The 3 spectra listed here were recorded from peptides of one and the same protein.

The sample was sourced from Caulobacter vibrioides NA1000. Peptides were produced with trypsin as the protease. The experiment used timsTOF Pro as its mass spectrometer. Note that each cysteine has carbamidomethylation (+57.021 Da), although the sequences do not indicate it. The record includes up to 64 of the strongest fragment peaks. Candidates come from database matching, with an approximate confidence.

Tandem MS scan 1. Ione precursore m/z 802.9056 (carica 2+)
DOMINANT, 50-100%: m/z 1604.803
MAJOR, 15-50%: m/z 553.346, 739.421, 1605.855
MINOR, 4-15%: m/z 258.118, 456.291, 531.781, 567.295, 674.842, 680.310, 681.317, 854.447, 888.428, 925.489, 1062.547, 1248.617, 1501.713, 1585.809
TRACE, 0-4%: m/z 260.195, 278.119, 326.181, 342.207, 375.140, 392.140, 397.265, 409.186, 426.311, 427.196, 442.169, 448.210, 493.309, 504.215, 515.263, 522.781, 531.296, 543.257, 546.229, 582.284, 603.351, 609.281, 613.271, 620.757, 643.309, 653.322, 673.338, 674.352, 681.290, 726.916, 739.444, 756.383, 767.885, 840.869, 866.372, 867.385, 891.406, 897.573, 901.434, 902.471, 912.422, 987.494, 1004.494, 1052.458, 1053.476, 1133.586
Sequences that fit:
#1 AWVDAHADWPPLAR (0.99)
Ion assignments:
| m/z | ion |
|---|---|
| 456.29 | y4 |
| 553.35 | y5 |
| 739.42 | y6 |
| 854.45 | y7 |
| 925.49 | y8 |
| 1062.55 | y9 |
| 531.78 | y9 2+ |
| 1133.59 | y10 |
| 567.30 | y10 2+ |
| 1248.62 | y11 |
| 674.35 | y12 2+ |
| 543.26 | b5 |
| 680.31 | b6 |
| 866.37 | b8 |
| 1052.46 | b9 |
| 522.78 | y9-H2O 2+ |
| 515.26 | a5 |
| 1604.80 | precursor |

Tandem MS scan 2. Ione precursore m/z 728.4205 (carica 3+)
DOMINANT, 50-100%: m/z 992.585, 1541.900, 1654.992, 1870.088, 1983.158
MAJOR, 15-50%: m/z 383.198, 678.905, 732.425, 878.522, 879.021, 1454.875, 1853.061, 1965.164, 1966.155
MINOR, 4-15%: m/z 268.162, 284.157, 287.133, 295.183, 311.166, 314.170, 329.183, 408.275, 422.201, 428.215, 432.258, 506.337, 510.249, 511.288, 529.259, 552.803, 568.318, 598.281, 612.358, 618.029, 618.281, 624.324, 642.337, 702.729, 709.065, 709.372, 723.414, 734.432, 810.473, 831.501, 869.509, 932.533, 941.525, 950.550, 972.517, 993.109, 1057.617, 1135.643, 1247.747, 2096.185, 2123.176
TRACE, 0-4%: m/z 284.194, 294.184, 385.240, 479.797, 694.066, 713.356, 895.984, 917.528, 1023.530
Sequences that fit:
#1 AELNTLSVGRPITVPEVLFK (0.99)
Ion assignments:
| m/z | ion |
|---|---|
| 294.18 | y2 |
| 506.34 | y4 |
| 732.43 | y6 |
| 831.50 | y7 |
| 932.53 | y8 |
| 1454.88 | y13 |
| 1541.90 | y14 |
| 1654.99 | y15 |
| 878.52 | y16 2+ |
| 1870.09 | y17 |
| 1983.16 | y18 |
| 314.17 | b3 |
| 428.22 | b4 |
| 529.26 | b5 |
| 642.34 | b6 |
| 869.51 | y16-H2O 2+ |
| 1853.06 | y17-NH3 |
| 1965.16 | y18-H2O |
| 1966.16 | y18-NH3 |
| 624.32 | b6-H2O |
| 329.18 | int. LNT |

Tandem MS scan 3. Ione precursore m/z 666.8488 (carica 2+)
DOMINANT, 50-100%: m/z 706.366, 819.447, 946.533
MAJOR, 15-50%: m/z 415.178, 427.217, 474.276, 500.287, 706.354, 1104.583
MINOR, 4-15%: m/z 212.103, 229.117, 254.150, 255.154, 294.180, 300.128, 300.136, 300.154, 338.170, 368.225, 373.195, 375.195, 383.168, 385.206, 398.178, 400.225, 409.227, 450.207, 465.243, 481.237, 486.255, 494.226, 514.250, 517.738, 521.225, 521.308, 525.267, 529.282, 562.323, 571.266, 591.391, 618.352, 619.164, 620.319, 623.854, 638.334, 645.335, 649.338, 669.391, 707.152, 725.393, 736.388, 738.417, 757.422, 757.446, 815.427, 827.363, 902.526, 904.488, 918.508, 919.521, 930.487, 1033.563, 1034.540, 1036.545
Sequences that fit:
#1 DLADVLGNFVNR (0.99)
Ion assignments:
| m/z | ion |
|---|---|
| 649.34 | y5 |
| 706.37 | y6 |
| 819.45 | y7 |
| 918.51 | y8 |
| 1033.56 | y9 |
| 1104.58 | y10 |
| 229.12 | b2 |
| 300.15 | b3 |
| 415.18 | b4 |
| 514.25 | b5 |
| 486.26 | a5 |
| 385.21 | int. DVLG |

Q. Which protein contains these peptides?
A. Methionine--tRNA ligase (metG, B8H5U4).

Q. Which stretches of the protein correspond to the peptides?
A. AWVDAHADWPPLAR (202-215), DLADVLGNFVNR (393-404), AELNTLSVGRPITVPEVLFK (532-551).

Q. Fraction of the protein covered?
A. The protein has 569 residues and they cover 46 of them (8%).